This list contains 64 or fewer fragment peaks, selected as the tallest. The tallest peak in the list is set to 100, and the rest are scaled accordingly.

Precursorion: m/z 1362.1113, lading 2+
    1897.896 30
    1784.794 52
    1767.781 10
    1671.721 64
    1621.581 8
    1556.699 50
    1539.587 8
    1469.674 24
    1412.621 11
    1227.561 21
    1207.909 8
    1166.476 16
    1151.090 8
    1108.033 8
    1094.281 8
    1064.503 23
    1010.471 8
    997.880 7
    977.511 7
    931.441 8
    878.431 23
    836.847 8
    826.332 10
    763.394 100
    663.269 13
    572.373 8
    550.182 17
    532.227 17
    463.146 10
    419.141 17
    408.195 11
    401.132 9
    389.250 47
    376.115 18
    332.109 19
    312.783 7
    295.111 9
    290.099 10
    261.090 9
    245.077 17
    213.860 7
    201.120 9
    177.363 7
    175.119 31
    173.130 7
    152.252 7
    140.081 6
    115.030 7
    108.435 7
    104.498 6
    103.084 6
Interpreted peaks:
175.119 → y1
389.250 → y3
763.394 → y7
878.431 → y8
1064.503 → y9
1227.561 → y10
1412.621 → y12
1469.674 → y13
1556.699 → y14
1671.721 → y15
1784.794 → y16
1897.896 → y17
201.120 → b2
532.227 → b5
663.269 → b6
826.332 → b7
1767.781 → y16-NH3
173.130 → a2
245.077 → int DE
261.090 → int EM
290.099 → int SSD
295.111 → int MY
332.109 → int SDE
376.115 → int DEM
408.195 → int MYL
419.141 → int SSDE
463.146 → int SDEM
Possible identities: {"LSSDEMYLLDSGGQYWDGTTDITR": "high, 99%"}
PTMs: none | Calculated mass: 2722.2068 Da | Share of listed intensity explained: 77% | Bonds covered: 15 of 23 | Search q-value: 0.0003 | Residues whose order the peaks leave open: L1-S2, S3-E5, G13-Q14, G18-D21, I22-T23

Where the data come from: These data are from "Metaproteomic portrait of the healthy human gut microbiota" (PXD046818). Fecal samples from existing datasets; LC-MS/MS data-dependent label-free acquisition on Orbitrap instruments, no subcellular or offline peptide fractionation; preparation per original studies. Experimental condition: organism: human gut metagenome; material: feces; clinical group: healthy. Proteins were cut into peptides with trypsin. The measurements used orbitrap as the mass spectrometer and HCD for fragmentation.